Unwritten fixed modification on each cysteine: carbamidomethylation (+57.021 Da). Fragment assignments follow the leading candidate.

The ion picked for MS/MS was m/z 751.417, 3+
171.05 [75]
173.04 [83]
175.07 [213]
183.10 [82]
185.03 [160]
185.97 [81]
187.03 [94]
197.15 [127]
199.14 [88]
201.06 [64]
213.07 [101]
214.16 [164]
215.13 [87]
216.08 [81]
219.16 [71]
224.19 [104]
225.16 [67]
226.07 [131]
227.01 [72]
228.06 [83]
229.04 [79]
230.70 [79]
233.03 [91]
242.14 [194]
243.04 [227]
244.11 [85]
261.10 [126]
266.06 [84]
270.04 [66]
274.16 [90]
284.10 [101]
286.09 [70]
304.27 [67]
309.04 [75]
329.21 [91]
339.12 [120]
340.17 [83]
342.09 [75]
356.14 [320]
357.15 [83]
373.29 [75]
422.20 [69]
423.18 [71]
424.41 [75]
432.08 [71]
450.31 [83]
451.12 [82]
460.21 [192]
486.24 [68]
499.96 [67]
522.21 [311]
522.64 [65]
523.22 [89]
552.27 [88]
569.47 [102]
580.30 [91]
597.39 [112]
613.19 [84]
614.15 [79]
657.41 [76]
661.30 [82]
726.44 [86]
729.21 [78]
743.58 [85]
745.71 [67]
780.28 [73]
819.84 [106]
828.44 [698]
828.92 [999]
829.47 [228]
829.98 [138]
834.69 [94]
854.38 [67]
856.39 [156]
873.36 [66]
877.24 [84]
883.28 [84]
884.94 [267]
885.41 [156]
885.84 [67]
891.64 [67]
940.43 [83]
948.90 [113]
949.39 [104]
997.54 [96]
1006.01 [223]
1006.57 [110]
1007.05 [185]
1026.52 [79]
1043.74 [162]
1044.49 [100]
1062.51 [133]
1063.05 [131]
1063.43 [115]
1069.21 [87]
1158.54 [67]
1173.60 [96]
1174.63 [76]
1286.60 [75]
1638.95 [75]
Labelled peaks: y1 = 175.07, y2 = 304.27, y3 = 460.21, y3++ = 230.70, y7 = 873.36, y9++ = 522.21, y10 = 1158.54, y15++ = 828.92, y16++ = 884.94, y17++ = 948.90, y18++ = 1006.01, y19++ = 1062.51, b2 = 242.14, b3 = 356.14, b5 = 597.39, y2-H2O = 286.09, y7-NH3 = 856.39, y9-NH3 = 1026.52, b2-H2O = 224.19, b3-NH3 = 339.12, a2 = 214.16, parent-H2O+++ = 745.71, b3 isotope = 357.15
Candidates:
#1 KLNQLPSVTLDAVLQGDRER (prob. 0.99)
Monoisotopic mass: 2251.2284 Da
Backbone bonds with an ion: 11 of 19
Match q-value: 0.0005
Neutral mass: 2251.229 Da

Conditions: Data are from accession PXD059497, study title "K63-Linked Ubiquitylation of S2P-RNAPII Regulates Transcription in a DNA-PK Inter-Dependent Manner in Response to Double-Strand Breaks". The sample was prepared from Homo sapiens. The sample: strain: U2OS; material: cell lysate immunoprecipitate; treatment: neocarzinostatin; time: 2 h; antibody: S2P-RNAPII; extract: immunoprecipitation, on-bead digestion. Digestion was done with trypsin. Mass spectrometer Orbitrap Fusion Lumos, fragmentation HCD. Expect fragment mass errors of up to 0.5 m/z.